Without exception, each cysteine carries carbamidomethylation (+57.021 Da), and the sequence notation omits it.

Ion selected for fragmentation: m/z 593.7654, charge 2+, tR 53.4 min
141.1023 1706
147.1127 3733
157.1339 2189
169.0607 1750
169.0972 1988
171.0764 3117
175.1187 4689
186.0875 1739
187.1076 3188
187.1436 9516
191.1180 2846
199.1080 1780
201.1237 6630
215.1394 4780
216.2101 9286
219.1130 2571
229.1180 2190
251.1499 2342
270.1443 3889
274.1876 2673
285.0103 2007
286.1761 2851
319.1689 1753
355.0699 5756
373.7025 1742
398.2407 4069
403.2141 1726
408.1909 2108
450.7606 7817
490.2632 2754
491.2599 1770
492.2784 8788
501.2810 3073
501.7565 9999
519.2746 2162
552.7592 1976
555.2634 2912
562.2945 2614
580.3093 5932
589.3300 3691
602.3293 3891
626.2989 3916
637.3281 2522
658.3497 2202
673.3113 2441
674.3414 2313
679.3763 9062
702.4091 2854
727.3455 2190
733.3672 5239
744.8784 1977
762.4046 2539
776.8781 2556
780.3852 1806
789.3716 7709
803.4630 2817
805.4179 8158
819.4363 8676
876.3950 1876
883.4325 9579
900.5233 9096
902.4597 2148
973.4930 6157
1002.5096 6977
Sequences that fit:
1. DGMGM(ox)VEYLR (confidence 0.90)
Chemical formula: C49H79N13O17S2 | Monoisotopic mass: 1185.5158 Da | Precursor mass error: +0.4 ppm | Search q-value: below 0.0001 | Neutral mass: 1185.516 Da
Fragment annotation:
141.1023 1706 [n/a]
147.1127 3733 [n/a]
157.1339 2189 [n/a]
169.0607 1750 [n/a]
169.0972 1988 [n/a]
171.0764 3117 [n/a]
175.1187 4689 [y1+]
186.0875 1739 [n/a]
187.1076 3188 [n/a]
187.1436 9516 [n/a]
191.1180 2846 [n/a]
199.1080 1780 [n/a]
201.1237 6630 [n/a]
215.1394 4780 [n/a]
216.2101 9286 [n/a]
219.1130 2571 [n/a]
229.1180 2190 [n/a]
251.1499 2342 [n/a]
270.1443 3889 [n/a]
274.1876 2673 [n/a]
285.0103 2007 [n/a]
286.1761 2851 [n/a]
319.1689 1753 [n/a]
355.0699 5756 [n/a]
373.7025 1742 [n/a]
398.2407 4069 [n/a]
403.2141 1726 [n/a]
408.1909 2108 [n/a]
450.7606 7817 [n/a]
490.2632 2754 [n/a]
491.2599 1770 [n/a]
492.2784 8788 [n/a]
501.2810 3073 [n/a]
501.7565 9999 [n/a]
519.2746 2162 [n/a]
552.7592 1976 [n/a]
555.2634 2912 [n/a]
562.2945 2614 [y4-H2O+]
580.3093 5932 [y4+]
589.3300 3691 [n/a]
602.3293 3891 [n/a]
626.2989 3916 [n/a]
637.3281 2522 [n/a]
658.3497 2202 [n/a]
673.3113 2441 [n/a]
674.3414 2313 [n/a]
679.3763 9062 [y5+]
702.4091 2854 [n/a]
727.3455 2190 [n/a]
733.3672 5239 [n/a]
744.8784 1977 [n/a]
762.4046 2539 [n/a]
776.8781 2556 [n/a]
780.3852 1806 [n/a]
789.3716 7709 [n/a]
803.4630 2817 [n/a]
805.4179 8158 [n/a]
819.4363 8676 [y7-CH4SO+]
876.3950 1876 [n/a]
883.4325 9579 [y7+]
900.5233 9096 [n/a]
902.4597 2148 [n/a]
973.4930 6157 [n/a]
1002.5096 6977 [n/a]

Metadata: Organism(s): Bos taurus. The proteins were cleaved with trypsin. Precursors were fragmented using HCD; instrument: Q Exactive.